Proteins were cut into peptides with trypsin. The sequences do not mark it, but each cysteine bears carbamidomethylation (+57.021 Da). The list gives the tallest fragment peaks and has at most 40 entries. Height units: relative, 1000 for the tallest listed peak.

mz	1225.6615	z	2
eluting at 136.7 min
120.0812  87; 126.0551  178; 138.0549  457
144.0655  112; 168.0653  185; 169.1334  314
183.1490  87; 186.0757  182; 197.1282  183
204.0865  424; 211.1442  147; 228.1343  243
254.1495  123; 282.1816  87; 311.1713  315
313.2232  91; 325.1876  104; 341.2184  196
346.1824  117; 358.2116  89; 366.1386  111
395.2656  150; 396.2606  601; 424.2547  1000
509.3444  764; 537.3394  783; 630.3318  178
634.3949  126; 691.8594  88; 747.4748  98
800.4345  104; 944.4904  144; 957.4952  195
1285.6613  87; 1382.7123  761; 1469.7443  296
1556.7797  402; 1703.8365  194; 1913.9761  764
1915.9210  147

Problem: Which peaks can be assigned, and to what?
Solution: 120.0812 = F immonium | 169.1334 = a2 | 183.1490 = internal LP-CO | 197.1282 = b2 | 211.1442 = internal LP | 228.1343 = internal GGL | 254.1495 = b3 | 311.1713 = b4 | 341.2184 = internal GGLL | 346.1824 = y4 | 358.2116 = internal PLF | 396.2606 = a5 | 424.2547 = b5 | 509.3444 = a6 | 537.3394 = b6 | 630.3318 = y8 | 634.3949 = b7 | 691.8594 = y18++ | 747.4748 = b8 | 800.4345 = y10 | 944.4904 = y12 | 957.4952 = y23++ | 1285.6613 = y17 | 1382.7123 = y18 | 1469.7443 = y19 | 1556.7797 = y20 | 1703.8365 = y21 | 1913.9761 = y23

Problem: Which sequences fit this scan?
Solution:
1. PVGGLLPLFSSPGGGGLGSGLGGGLGGGR: secure, 99%

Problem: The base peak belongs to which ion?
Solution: The peak at m/z 424.2547 is assigned to b5, which represents the first 5 residues (PVGGL), charge 1+.

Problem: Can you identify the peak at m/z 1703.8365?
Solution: It is y21 at m/z 1703.8365: the last 21 residues (FSSPGGGGLGSGLGGGLGGGR), charge 1+.

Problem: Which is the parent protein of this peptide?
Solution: Mannosyl-oligosaccharide 1,2-alpha-mannosidase IA (Man1a1, P45700), residues 2 to 30 (other genes whose proteins hold it: 1).